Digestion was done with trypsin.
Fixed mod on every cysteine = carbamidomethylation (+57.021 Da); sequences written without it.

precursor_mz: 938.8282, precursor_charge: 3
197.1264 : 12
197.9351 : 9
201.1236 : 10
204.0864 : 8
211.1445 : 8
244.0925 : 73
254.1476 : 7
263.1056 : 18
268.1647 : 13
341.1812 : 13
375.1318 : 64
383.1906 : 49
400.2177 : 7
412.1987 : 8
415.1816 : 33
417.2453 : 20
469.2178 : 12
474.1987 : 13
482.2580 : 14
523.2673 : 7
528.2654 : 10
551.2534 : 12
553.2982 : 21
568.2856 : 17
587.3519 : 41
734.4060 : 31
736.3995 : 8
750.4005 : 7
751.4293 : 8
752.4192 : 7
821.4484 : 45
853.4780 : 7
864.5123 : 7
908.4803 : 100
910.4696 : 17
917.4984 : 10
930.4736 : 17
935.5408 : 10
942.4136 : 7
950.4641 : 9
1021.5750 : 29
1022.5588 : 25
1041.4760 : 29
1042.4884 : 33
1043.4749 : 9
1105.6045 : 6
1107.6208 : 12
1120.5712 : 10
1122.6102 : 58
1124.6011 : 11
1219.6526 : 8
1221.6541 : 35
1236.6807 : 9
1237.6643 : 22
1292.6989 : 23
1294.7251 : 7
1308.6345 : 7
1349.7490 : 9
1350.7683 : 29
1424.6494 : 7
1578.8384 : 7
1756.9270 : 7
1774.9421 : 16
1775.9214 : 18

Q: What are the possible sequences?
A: DQMVGPWQVPVADVAVTLSSFGLNGVK [90%]

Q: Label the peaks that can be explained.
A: int(VP) 197.1264; int(VT) 201.1236; b2 244.0925; int(VGP) 254.1476; int(PVA) 268.1647; b3 375.1318; int(PVAD) 383.1906; y4-NH3 400.2177; int(PWQ) 412.1987; y4 417.2453; int(GPWQ) 469.2178; b4 474.1987; int(PVADV) 482.2580; y11-NH3^2 553.2982; y6 587.3519; y7 734.4060; y8 821.4484; y9 908.4803; b8 942.4136; y10 1021.5750; b9 1041.4760; b9 13C 1042.4884; y11 1122.6102; y13 1292.6989; b12 1308.6345; y18-NH3 1756.9270

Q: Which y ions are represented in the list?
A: y4, y6, y7, y8, y9, y10, y11 and y13.